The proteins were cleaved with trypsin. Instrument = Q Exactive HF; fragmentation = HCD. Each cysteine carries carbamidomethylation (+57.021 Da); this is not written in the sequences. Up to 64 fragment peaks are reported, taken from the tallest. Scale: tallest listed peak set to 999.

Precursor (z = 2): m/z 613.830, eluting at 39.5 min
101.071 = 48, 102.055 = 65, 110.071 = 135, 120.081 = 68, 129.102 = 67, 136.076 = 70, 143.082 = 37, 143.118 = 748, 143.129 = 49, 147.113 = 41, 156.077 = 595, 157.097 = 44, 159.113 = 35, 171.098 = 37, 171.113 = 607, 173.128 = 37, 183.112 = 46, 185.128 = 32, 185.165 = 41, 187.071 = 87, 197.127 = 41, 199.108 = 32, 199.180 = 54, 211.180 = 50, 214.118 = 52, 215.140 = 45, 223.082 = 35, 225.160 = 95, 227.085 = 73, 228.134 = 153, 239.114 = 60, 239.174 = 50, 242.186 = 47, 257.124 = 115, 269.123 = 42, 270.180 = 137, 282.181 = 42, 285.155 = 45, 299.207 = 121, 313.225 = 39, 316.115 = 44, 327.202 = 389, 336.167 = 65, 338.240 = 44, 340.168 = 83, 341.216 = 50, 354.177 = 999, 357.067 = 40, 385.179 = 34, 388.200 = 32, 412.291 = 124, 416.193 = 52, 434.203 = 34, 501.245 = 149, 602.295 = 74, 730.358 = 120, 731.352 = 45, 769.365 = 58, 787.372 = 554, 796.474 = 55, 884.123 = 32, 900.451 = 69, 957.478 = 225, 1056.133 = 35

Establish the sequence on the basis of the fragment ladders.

The neutral mass of the precursor (m/z 613.830, 2+) is 1225.645 Da.

y ladder as read from the C-terminus, with water plus a proton (19.018) as the base:
y1 156.077: +137.059 = H
y2 257.124: +101.047 = T
y3 354.177: +97.053 = P
y4 501.245: +147.068 = F
y5 602.295: +101.050 = T
y? 730.358: +128.063 = possibly Q, or A + G
y? 787.372: +57.014 = G
y? 900.451: +113.079 = L/I
y? 957.478: +57.027 = G
Subtract the last y ion from the whole peptide (MH+): 269.17 = possibly L/I + R

b series | from N-terminus | start H+ (1.007):
b2 171.113: +170.106 = possibly A + V, or G + L/I
b3 270.180: +99.067 = V
b4 327.202: +57.022 = G

Sequence with mass gaps: <170.106>VGLG<128.063>TFPTH. L = Leu or Ile.

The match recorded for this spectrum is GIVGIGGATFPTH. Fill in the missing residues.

The gap of 170.106 is GI, calculated 170.106.
The gap of 128.063 is GA, calculated 128.059.
Total: 1225.646 Da calculated, 1225.645 Da from the precursor.

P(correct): 99%
Peaks accounted for:
110.071  immonium H
120.081  immonium F
129.102  VG-28 internal
143.118  a2
156.077  y1
157.097  VG internal
171.113  b2
199.108  PT internal
228.134  GIG internal
239.114  y2-18
242.186  a3
257.124  y2
270.180  b3
285.155  GIGG internal
299.207  a4
327.202  b4
336.167  y3-18
354.177  y3
501.245  y4
602.295  y5
730.358  y7
769.365  y8-18
787.372  y8
900.451  y9
957.478  y10